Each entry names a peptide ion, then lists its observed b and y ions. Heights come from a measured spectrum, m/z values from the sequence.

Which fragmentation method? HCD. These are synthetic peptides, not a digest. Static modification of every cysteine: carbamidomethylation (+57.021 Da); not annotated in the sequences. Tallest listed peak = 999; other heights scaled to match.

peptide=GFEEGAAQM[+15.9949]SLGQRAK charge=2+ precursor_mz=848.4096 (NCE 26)
205.097 321 b2
218.150 225 y2
334.140 194 b3
374.251 187 y3
463.182 160 b4
559.331 529 y5
591.241 478 b6
617.322 849 y12++
662.278 189 b7
681.843 999 y13++
746.365 305 y14++
759.447 224 y7
906.483 233 y8
1034.541 476 y9
1105.578 678 y10
1176.615 227 y11
1233.637 524 y12

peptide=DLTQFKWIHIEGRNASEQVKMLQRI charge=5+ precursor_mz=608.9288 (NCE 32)
132.102 348 y1
229.118 611 b2
288.203 48 y2
330.166 139 b3
330.697 40 y5++
394.744 177 y6++
416.262 219 y3
444.278 43 y7++
458.225 34 b4
471.250 192 b11+++
508.308 30 y8++
529.346 410 y4
543.967 109 y14+++
580.306 51 b14+++
585.309 102 b9++
586.981 254 y15+++
624.676 342 y16+++
632.995 103 b16+++
641.851 373 b10++
660.386 764 y5
670.362 668 y17+++
706.372 999 b11++
708.057 131 y18+++
718.696 122 b18+++
733.388 47 b6
770.083 352 y19+++
786.936 49 y13++
788.481 221 y6
812.781 101 y20+++
815.446 71 y14++
861.804 144 y21+++
879.968 128 y15++
919.467 75 b7
936.510 127 y16++
1005.039 88 y17++
1013.511 70 b17++
1077.540 52 b18++

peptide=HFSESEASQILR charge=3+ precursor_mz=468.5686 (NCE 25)
175.119 257 y1
285.135 165 b2
288.203 368 y2
308.692 192 y5++
344.211 62 y6++
372.167 48 b3
394.664 92 b7++
401.287 568 y3
438.180 55 b8++
501.209 243 b4
529.346 536 y4
588.241 310 b5
616.378 999 y5
687.415 484 y6
717.284 693 b6
788.321 342 b7
1003.412 56 b9

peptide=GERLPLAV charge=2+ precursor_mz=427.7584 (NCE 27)
118.086 507 y1
187.071 11 b2
189.123 468 y2
277.158 282 b5++
333.700 107 b6++
343.172 85 b3
369.219 135 b7++
399.260 27 y4
456.257 125 b4
512.344 4 y5
553.309 34 b5
666.393 999 b6
668.445 23 y6
737.430 944 b7

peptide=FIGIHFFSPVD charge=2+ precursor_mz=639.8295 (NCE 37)
134.045 514 y1
233.113 198 y2
261.160 340 b2
318.181 250 b3
330.166 576 y3
417.198 142 y4
568.324 692 b5
715.393 554 b6
862.461 212 b7
949.493 999 b8